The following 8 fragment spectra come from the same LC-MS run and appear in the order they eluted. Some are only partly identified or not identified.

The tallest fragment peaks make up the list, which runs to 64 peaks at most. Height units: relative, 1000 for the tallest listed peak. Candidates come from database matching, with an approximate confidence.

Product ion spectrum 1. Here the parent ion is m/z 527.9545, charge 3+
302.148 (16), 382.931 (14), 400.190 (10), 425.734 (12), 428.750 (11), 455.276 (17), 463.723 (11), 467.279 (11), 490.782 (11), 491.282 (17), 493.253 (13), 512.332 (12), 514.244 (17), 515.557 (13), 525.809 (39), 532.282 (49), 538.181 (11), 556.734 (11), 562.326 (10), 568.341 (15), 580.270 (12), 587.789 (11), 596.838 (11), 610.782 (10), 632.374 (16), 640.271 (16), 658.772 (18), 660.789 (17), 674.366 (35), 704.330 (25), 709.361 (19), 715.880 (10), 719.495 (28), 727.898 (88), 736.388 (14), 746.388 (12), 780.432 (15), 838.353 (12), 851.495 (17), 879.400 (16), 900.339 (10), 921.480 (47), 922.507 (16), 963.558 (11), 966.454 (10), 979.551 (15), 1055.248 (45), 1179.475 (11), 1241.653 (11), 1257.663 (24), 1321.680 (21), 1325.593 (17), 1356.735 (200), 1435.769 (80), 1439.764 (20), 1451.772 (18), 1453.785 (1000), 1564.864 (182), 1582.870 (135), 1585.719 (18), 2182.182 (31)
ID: KPVSRPATAAAAAAGSR (90%)
From protein: ATP-dependent RNA helicase DHX29 (DHX29, Q7Z478) | Order not shown by the fragments: S4-A9, G15-R17
Peak identities:
302.148 (16) y3-17, 382.931 (14) none, 400.190 (10) none, 425.734 (12) none, 428.750 (11) none, 455.276 (17) none, 463.723 (11) none, 467.279 (11) none, 490.782 (11) none, 491.282 (17) none, 493.253 (13) none, 512.332 (12) none, 514.244 (17) none, 515.557 (13) none, 525.809 (39) b11^2+, 532.282 (49) y6, 538.181 (11) none, 556.734 (11) none, 562.326 (10) none, 568.341 (15) none, 580.270 (12) none, 587.789 (11) none, 596.838 (11) b13^2+, 610.782 (10) none, 632.374 (16) b14^2+, 640.271 (16) none, 658.772 (18) none, 660.789 (17) none, 674.366 (35) y8, 704.330 (25) none, 709.361 (19) none, 715.880 (10) none, 719.495 (28) none, 727.898 (88) none, 736.388 (14) none, 746.388 (12) none, 780.432 (15) none, 838.353 (12) none, 851.495 (17) none, 879.400 (16) none, 900.339 (10) none, 921.480 (47) none, 922.507 (16) none, 963.558 (11) none, 966.454 (10) none, 979.551 (15) b10, 1055.248 (45) none, 1179.475 (11) none, 1241.653 (11) none, 1257.663 (24) y14, 1321.680 (21) none, 1325.593 (17) none, 1356.735 (200) y15, 1435.769 (80) y16-18, 1439.764 (20) none, 1451.772 (18) none, 1453.785 (1000) y16, 1564.864 (182) none, 1582.870 (135) none, 1585.719 (18) none, 2182.182 (31) none

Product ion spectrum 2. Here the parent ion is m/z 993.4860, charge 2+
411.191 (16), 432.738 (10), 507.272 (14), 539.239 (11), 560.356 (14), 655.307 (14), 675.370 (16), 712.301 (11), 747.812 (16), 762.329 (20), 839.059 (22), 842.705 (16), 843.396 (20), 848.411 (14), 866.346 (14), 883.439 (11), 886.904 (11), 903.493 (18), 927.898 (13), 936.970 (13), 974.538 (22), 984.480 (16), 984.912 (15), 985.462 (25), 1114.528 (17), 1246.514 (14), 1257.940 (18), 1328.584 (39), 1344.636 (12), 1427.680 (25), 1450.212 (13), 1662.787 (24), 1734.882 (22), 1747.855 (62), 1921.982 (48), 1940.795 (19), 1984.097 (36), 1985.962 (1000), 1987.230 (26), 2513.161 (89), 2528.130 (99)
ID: DHASIQM(+15.99)NVAEVDKVTGR (60%)
Peak identities:
411.191 (16) none, 432.738 (10) none, 507.272 (14) none, 539.239 (11) none, 560.356 (14) y5, 655.307 (14) none, 675.370 (16) y6, 712.301 (11) none, 747.812 (16) none, 762.329 (20) none, 839.059 (22) none, 842.705 (16) none, 843.396 (20) none, 848.411 (14) none, 866.346 (14) none, 883.439 (11) none, 886.904 (11) none, 903.493 (18) y8, 927.898 (13) none, 936.970 (13) none, 974.538 (22) y9, 984.480 (16) precursor-18^2+, 984.912 (15) none, 985.462 (25) none, 1114.528 (17) none, 1246.514 (14) none, 1257.940 (18) none, 1328.584 (39) none, 1344.636 (12) none, 1427.680 (25) none, 1450.212 (13) none, 1662.787 (24) none, 1734.882 (22) none, 1747.855 (62) b17-64, 1921.982 (48) none, 1940.795 (19) none, 1984.097 (36) none, 1985.962 (1000) precursor, 1987.230 (26) none, 2513.161 (89) none, 2528.130 (99) none

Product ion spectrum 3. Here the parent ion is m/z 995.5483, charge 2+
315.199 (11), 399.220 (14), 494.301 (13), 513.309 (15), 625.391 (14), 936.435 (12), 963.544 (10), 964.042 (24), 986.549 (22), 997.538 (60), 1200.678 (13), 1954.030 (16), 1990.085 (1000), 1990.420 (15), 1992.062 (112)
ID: SPITIITTKVM(+15.99)TSGTGAPAK (60%)
Peak identities:
315.199 (11) y3, 399.220 (14) b4, 494.301 (13) b5-18, 513.309 (15) none, 625.391 (14) b6, 936.435 (12) y10, 963.544 (10) precursor-64^2+, 964.042 (24) none, 986.549 (22) precursor-18^2+, 997.538 (60) none, 1200.678 (13) none, 1954.030 (16) none, 1990.085 (1000) precursor, 1990.420 (15) none, 1992.062 (112) none

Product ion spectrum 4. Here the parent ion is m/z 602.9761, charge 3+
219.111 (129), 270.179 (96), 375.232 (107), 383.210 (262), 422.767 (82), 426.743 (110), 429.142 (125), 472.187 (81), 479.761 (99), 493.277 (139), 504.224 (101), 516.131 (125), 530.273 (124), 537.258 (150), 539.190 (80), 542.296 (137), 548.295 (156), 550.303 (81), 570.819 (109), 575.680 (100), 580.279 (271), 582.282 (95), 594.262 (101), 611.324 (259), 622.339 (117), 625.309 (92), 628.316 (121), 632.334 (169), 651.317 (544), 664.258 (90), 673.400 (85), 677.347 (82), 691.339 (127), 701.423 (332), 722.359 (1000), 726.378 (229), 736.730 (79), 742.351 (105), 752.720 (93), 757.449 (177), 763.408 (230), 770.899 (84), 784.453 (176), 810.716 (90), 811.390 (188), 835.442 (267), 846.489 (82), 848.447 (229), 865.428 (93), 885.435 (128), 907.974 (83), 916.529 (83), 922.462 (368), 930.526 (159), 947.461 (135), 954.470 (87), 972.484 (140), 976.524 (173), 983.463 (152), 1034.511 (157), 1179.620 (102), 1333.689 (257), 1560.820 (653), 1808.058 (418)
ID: M(+15.99)VPVSVQQSLAAYNQR (90%)
From protein: Programmed cell death 6-interacting protein (PDCD6IP, Q8WUM4) | Order not shown by the fragments: M1-V2, P3-S5, V6-Q8, Y13-R16
Peak identities:
219.111 (129) none, 270.179 (96) none, 375.232 (107) none, 383.210 (262) none, 422.767 (82) none, 426.743 (110) none, 429.142 (125) none, 472.187 (81) none, 479.761 (99) none, 493.277 (139) none, 504.224 (101) none, 516.131 (125) none, 530.273 (124) b5, 537.258 (150) none, 539.190 (80) none, 542.296 (137) none, 548.295 (156) none, 550.303 (81) none, 570.819 (109) none, 575.680 (100) none, 580.279 (271) y4, 582.282 (95) none, 594.262 (101) none, 611.324 (259) b6-18, 622.339 (117) none, 625.309 (92) none, 628.316 (121) none, 632.334 (169) none, 651.317 (544) y5, 664.258 (90) none, 673.400 (85) none, 677.347 (82) none, 691.339 (127) none, 701.423 (332) none, 722.359 (1000) y6, 726.378 (229) none, 736.730 (79) none, 742.351 (105) none, 752.720 (93) none, 757.449 (177) none, 763.408 (230) none, 770.899 (84) none, 784.453 (176) none, 810.716 (90) none, 811.390 (188) none, 835.442 (267) y7, 846.489 (82) none, 848.447 (229) none, 865.428 (93) none, 885.435 (128) b8, 907.974 (83) none, 916.529 (83) none, 922.462 (368) y8, 930.526 (159) none, 947.461 (135) none, 954.470 (87) b9-18, 972.484 (140) b9, 976.524 (173) none, 983.463 (152) none, 1034.511 (157) none, 1179.620 (102) none, 1333.689 (257) none, 1560.820 (653) y14, 1808.058 (418) none

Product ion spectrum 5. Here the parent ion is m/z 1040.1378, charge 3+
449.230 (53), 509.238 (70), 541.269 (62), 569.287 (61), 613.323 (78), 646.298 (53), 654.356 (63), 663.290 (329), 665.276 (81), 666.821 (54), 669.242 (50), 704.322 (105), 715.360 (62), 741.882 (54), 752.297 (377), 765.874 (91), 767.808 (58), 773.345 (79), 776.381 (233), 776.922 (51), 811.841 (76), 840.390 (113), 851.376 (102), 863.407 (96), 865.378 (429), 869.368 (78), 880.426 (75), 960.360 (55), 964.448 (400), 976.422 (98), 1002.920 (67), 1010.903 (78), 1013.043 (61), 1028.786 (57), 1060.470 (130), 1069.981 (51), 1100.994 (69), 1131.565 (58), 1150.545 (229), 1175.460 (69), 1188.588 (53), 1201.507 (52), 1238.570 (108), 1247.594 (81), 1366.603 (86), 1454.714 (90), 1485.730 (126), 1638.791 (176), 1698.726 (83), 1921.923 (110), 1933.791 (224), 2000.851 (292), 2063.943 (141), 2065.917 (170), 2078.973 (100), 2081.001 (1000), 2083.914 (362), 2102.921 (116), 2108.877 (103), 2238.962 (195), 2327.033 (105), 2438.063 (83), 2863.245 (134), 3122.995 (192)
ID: MFFDAELSQMQTHVSDTSVVLSM(+15.99)DNNR (30%); alternatively TLYEMELSQM(+15.99)QSHASDTSVVLSM(+15.99)DNNR (20%)
Another sequence also explains some of the peaks.
Peak identities, taking the likeliest candidate:
449.230 (53) none, 509.238 (70) none, 541.269 (62) none, 569.287 (61) none, 613.323 (78) none, 646.298 (53) none, 654.356 (63) none, 663.290 (329) none, 665.276 (81) none, 666.821 (54) none, 669.242 (50) none, 704.322 (105) none, 715.360 (62) none, 741.882 (54) none, 752.297 (377) y6, 765.874 (91) none, 767.808 (58) none, 773.345 (79) none, 776.381 (233) none, 776.922 (51) none, 811.841 (76) none, 840.390 (113) none, 851.376 (102) none, 863.407 (96) none, 865.378 (429) y7, 869.368 (78) none, 880.426 (75) none, 960.360 (55) none, 964.448 (400) y8, 976.422 (98) none, 1002.920 (67) none, 1010.903 (78) none, 1013.043 (61) none, 1028.786 (57) none, 1060.470 (130) none, 1069.981 (51) none, 1100.994 (69) none, 1131.565 (58) none, 1150.545 (229) y10, 1175.460 (69) none, 1188.588 (53) none, 1201.507 (52) none, 1238.570 (108) none, 1247.594 (81) none, 1366.603 (86) none, 1454.714 (90) none, 1485.730 (126) none, 1638.791 (176) none, 1698.726 (83) none, 1921.923 (110) none, 1933.791 (224) none, 2000.851 (292) none, 2063.943 (141) none, 2065.917 (170) none, 2078.973 (100) none, 2081.001 (1000) none, 2083.914 (362) none, 2102.921 (116) none, 2108.877 (103) none, 2238.962 (195) none, 2327.033 (105) none, 2438.063 (83) none, 2863.245 (134) none, 3122.995 (192) none

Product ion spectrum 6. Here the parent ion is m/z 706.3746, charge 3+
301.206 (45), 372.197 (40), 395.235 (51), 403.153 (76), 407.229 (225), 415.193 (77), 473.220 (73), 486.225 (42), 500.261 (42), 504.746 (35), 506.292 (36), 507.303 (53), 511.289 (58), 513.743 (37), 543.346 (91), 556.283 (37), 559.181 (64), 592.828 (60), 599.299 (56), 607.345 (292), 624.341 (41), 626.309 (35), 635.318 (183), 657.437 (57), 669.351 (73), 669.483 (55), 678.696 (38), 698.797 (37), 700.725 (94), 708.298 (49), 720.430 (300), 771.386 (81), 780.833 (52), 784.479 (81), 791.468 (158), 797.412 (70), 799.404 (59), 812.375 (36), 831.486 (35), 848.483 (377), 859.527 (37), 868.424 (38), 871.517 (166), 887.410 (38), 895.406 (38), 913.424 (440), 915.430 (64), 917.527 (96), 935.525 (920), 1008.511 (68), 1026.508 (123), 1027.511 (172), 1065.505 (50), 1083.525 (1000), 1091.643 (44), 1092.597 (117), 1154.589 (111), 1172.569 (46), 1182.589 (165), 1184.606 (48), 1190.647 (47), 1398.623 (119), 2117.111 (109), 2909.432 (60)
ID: KGEPVSAEDLGVSGALTVLM(+15.99)K (99%)
From protein: C-1-tetrahydrofolate synthase, cytoplasmic (MTHFD1, P11586) | Order not shown by the fragments: K1-V5, S6-A7, E8-D9, L19-K21
Peak identities:
301.206 (45) none, 372.197 (40) none, 395.235 (51) none, 403.153 (76) none, 407.229 (225) y3, 415.193 (77) none, 473.220 (73) none, 486.225 (42) none, 500.261 (42) none, 504.746 (35) b10-18^2+, 506.292 (36) y4, 507.303 (53) none, 511.289 (58) b5, 513.743 (37) none, 543.346 (91) y5-64, 556.283 (37) none, 559.181 (64) none, 592.828 (60) none, 599.299 (56) none, 607.345 (292) y5, 624.341 (41) none, 626.309 (35) b13-18^2+, 635.318 (183) b13^2+, 657.437 (57) none, 669.351 (73) b7, 669.483 (55) none, 678.696 (38) none, 698.797 (37) none, 700.725 (94) none, 708.298 (49) none, 720.430 (300) y6, 771.386 (81) none, 780.833 (52) none, 784.479 (81) none, 791.468 (158) y7, 797.412 (70) b17-18^2+, 799.404 (59) none, 812.375 (36) none, 831.486 (35) none, 848.483 (377) y8, 859.527 (37) none, 868.424 (38) none, 871.517 (166) y9-64, 887.410 (38) none, 895.406 (38) b9-18, 913.424 (440) b9, 915.430 (64) none, 917.527 (96) none, 935.525 (920) y9, 1008.511 (68) b10-18, 1026.508 (123) b10, 1027.511 (172) none, 1065.505 (50) b11-18, 1083.525 (1000) b11, 1091.643 (44) none, 1092.597 (117) none, 1154.589 (111) none, 1172.569 (46) none, 1182.589 (165) b12, 1184.606 (48) none, 1190.647 (47) none, 1398.623 (119) none, 2117.111 (109) precursor, 2909.432 (60) none

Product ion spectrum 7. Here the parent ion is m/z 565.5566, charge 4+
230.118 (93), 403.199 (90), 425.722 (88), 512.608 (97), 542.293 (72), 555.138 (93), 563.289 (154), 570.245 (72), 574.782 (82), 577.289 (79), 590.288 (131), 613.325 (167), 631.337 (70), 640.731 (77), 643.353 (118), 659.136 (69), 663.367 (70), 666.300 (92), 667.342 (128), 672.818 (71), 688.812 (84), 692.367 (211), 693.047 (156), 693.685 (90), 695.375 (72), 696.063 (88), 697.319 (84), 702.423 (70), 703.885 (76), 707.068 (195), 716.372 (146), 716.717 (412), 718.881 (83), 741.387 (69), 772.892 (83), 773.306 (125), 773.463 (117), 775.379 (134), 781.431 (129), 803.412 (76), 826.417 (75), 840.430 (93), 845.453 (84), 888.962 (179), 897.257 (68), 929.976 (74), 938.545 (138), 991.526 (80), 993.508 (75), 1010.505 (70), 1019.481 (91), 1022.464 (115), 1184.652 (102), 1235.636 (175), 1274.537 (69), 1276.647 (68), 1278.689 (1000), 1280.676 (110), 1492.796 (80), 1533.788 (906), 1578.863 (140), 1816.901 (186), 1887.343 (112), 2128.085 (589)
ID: IAGQLKDPGTPDQFLRDFLK (90%)
From protein: Sulfotransferase 2B1 (SULT2B1, O00204) | Order not shown by the fragments: I1-A2, G3-L5, K6-D7, G9-T10, P11-Q13, F14-F18, L19-K20
Peak identities:
230.118 (93) none, 403.199 (90) none, 425.722 (88) none, 512.608 (97) none, 542.293 (72) none, 555.138 (93) none, 563.289 (154) none, 570.245 (72) none, 574.782 (82) none, 577.289 (79) none, 590.288 (131) none, 613.325 (167) none, 631.337 (70) y10-17^2+, 640.731 (77) none, 643.353 (118) none, 659.136 (69) none, 663.367 (70) none, 666.300 (92) none, 667.342 (128) b18^3+, 672.818 (71) none, 688.812 (84) none, 692.367 (211) y18^3+, 693.047 (156) none, 693.685 (90) none, 695.375 (72) none, 696.063 (88) none, 697.319 (84) none, 702.423 (70) none, 703.885 (76) none, 707.068 (195) none, 716.372 (146) none, 716.717 (412) none, 718.881 (83) y12^2+, 741.387 (69) none, 772.892 (83) none, 773.306 (125) none, 773.463 (117) y6-18, 775.379 (134) none, 781.431 (129) none, 803.412 (76) none, 826.417 (75) none, 840.430 (93) none, 845.453 (84) none, 888.962 (179) y15^2+, 897.257 (68) none, 929.976 (74) none, 938.545 (138) y7, 991.526 (80) b18-18^2+, 993.508 (75) none, 1010.505 (70) none, 1019.481 (91) none, 1022.464 (115) none, 1184.652 (102) none, 1235.636 (175) none, 1274.537 (69) none, 1276.647 (68) none, 1278.689 (1000) y10, 1280.676 (110) none, 1492.796 (80) none, 1533.788 (906) y13, 1578.863 (140) none, 1816.901 (186) none, 1887.343 (112) none, 2128.085 (589) y19-18

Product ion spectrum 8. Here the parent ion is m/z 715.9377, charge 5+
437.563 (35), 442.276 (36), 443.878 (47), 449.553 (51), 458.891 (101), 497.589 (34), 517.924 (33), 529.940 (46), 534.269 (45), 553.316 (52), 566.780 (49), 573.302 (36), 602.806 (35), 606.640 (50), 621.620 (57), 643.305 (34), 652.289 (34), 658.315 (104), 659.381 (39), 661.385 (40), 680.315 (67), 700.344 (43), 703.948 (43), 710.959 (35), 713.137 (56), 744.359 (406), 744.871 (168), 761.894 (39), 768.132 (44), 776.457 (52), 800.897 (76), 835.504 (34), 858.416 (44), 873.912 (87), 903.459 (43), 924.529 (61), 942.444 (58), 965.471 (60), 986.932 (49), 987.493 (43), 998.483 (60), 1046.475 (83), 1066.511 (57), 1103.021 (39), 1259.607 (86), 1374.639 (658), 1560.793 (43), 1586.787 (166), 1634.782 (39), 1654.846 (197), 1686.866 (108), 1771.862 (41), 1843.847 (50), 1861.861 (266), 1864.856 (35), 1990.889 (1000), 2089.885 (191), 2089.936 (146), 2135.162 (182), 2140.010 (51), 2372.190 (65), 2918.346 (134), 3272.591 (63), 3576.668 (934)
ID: KNHEEEM(+15.99)KEFSSQLAGQVNVEMDAAPGVDLTR (55%)
Peak identities:
437.563 (35) none, 442.276 (36) none, 443.878 (47) none, 449.553 (51) none, 458.891 (101) none, 497.589 (34) none, 517.924 (33) none, 529.940 (46) none, 534.269 (45) none, 553.316 (52) none, 566.780 (49) none, 573.302 (36) none, 602.806 (35) none, 606.640 (50) none, 621.620 (57) none, 643.305 (34) none, 652.289 (34) none, 658.315 (104) none, 659.381 (39) none, 661.385 (40) none, 680.315 (67) none, 700.344 (43) none, 703.948 (43) none, 710.959 (35) none, 713.137 (56) none, 744.359 (406) y14^2+, 744.871 (168) none, 761.894 (39) none, 768.132 (44) none, 776.457 (52) none, 800.897 (76) none, 835.504 (34) none, 858.416 (44) none, 873.912 (87) none, 903.459 (43) none, 924.529 (61) none, 942.444 (58) none, 965.471 (60) none, 986.932 (49) b17-17^2+, 987.493 (43) none, 998.483 (60) none, 1046.475 (83) none, 1066.511 (57) none, 1103.021 (39) none, 1259.607 (86) none, 1374.639 (658) b24^2+, 1560.793 (43) none, 1586.787 (166) y15, 1634.782 (39) none, 1654.846 (197) none, 1686.866 (108) none, 1771.862 (41) y17, 1843.847 (50) b16-18, 1861.861 (266) b16, 1864.856 (35) none, 1990.889 (1000) none, 2089.885 (191) none, 2089.936 (146) none, 2135.162 (182) none, 2140.010 (51) none, 2372.190 (65) none, 2918.346 (134) none, 3272.591 (63) none, 3576.668 (934) none

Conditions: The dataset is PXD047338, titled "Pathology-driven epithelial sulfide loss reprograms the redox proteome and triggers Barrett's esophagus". Organism: Homo sapiens. Cleaved with trypsin. Instrument | timsTOF Pro 2.